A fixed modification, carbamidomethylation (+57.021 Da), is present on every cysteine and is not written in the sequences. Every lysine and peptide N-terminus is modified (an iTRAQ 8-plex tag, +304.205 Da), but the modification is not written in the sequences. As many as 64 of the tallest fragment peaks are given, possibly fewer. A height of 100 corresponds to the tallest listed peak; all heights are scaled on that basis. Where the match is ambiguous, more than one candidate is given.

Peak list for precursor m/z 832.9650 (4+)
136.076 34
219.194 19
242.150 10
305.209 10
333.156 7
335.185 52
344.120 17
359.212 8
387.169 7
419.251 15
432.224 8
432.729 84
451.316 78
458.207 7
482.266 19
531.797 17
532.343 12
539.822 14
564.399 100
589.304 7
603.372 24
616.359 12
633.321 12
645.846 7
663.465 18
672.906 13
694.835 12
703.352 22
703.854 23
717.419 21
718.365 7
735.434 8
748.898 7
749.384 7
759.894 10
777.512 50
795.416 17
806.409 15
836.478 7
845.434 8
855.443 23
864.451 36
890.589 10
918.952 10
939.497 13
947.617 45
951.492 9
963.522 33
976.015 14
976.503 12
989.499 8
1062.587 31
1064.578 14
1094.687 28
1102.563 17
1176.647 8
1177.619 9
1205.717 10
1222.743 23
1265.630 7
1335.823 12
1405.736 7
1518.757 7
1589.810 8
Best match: NIANM(+15.99)VVNNDLAVM(+15.99)SAIQFGINVLK (prob. 99%)
Calculated mass: 3327.8144 Da
Precursor error: +4.9 ppm
Share of listed intensity explained: 50%
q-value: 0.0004
Measured neutral mass: 3327.831 Da
Peak annotations:
m/z 451.316: y1
m/z 564.399: y2
m/z 663.465: y3
m/z 777.512: y4
m/z 890.589: y5
m/z 947.617: y6
m/z 1094.687: y7
m/z 1222.743: y8
m/z 1335.823: y9
m/z 419.251: b1
m/z 532.343: b2
m/z 603.372: b3
m/z 717.419: b4
m/z 864.451: b5
m/z 963.522: b6
m/z 1062.587: b7
m/z 1176.647: b8
m/z 1589.810: b12
m/z 1205.717: y8-NH3
m/z 242.150: IQ internal
m/z 333.156: QFG internal
m/z 344.120: NND internal
m/z 432.224: FGIN internal
m/z 305.209: cleaved tag

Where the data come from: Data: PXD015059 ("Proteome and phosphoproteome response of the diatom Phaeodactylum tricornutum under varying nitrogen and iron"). The sample was prepared from Phaeodactylum tricornutum. Experimental condition: material: cells. The proteins underwent trypsin digestion. What were the spectra measured on? LTQ Orbitrap Velos.